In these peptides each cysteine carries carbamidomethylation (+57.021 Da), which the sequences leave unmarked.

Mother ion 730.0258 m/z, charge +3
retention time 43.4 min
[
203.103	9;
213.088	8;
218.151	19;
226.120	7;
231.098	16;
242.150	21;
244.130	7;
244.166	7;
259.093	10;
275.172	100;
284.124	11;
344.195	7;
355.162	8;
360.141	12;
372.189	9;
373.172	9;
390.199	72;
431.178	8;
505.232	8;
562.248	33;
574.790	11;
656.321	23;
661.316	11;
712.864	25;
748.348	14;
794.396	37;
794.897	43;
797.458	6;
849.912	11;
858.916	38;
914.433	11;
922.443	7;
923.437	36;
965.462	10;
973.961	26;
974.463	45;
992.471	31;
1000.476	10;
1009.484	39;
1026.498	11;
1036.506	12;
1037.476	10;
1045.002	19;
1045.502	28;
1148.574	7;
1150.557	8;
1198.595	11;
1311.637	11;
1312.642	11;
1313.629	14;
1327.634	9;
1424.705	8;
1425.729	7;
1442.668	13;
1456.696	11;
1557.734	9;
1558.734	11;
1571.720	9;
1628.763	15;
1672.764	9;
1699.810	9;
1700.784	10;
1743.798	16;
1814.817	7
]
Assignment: VAATEEYLYRPFSVGDN[+0.9840]GAK 0.98
Mods: deamidation on N17; Monoisotopic mass: 2187.0484 Da; Precursor mass error: +3.3 ppm; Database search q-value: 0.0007; Protein match: Apolipophorin isoform X1 (LOC113521068, A0A6J1X726); Location: 232-251; Taxon: Galleria mellonella; Neutral mass: 2187.056 Da; Stretches of unproven order: P11-F12, A19-K20
Ion assignments:
[
203.103	9 internal-TE-28;
213.088	8 internal-TE-18;
218.151	19 y2;
226.120	7 internal-AAT-18;
231.098	16 internal-TE;
242.150	21 b3;
244.130	7 internal-AAT;
244.166	7 unassigned;
259.093	10 internal-EE;
275.172	100 y3;
284.124	11 unassigned;
344.195	7 unassigned;
355.162	8 unassigned;
360.141	12 internal-TEE;
372.189	9 y4-18;
373.172	9 y4-17;
390.199	72 y4;
431.178	8 internal-ATEE;
505.232	8 y5;
562.248	33 y6;
574.790	11 y11^2;
656.321	23 y12^2;
661.316	11 y7;
712.864	25 y13^2;
748.348	14 y8;
794.396	37 y14^2;
794.897	43 y14^2 13C;
797.458	6 unassigned;
849.912	11 y15-18^2;
858.916	38 y15^2;
914.433	11 y16-18^2;
922.443	7 unassigned;
923.437	36 y16^2;
965.462	10 unassigned;
973.961	26 y17^2;
974.463	45 y10-18;
992.471	31 y10;
1000.476	10 y18-18^2;
1009.484	39 y18^2;
1026.498	11 unassigned;
1036.506	12 unassigned;
1037.476	10 unassigned;
1045.002	19 y19^2;
1045.502	28 y19^2 13C;
1148.574	7 y11;
1150.557	8 unassigned;
1198.595	11 unassigned;
1311.637	11 y12;
1312.642	11 y12 13C;
1313.629	14 unassigned;
1327.634	9 unassigned;
1424.705	8 unassigned;
1425.729	7 unassigned;
1442.668	13 unassigned;
1456.696	11 unassigned;
1557.734	9 unassigned;
1558.734	11 unassigned;
1571.720	9 unassigned;
1628.763	15 unassigned;
1672.764	9 unassigned;
1699.810	9 y15-17;
1700.784	10 unassigned;
1743.798	16 unassigned;
1814.817	7 unassigned
]

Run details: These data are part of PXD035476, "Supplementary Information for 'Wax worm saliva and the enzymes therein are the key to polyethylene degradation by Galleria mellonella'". Sample from Galleria mellonella. The sample: material: saliva; time: larva; medium: beeswax. Protein digestion was performed with trypsin. The experiment used Q Exactive HF as its mass spectrometer.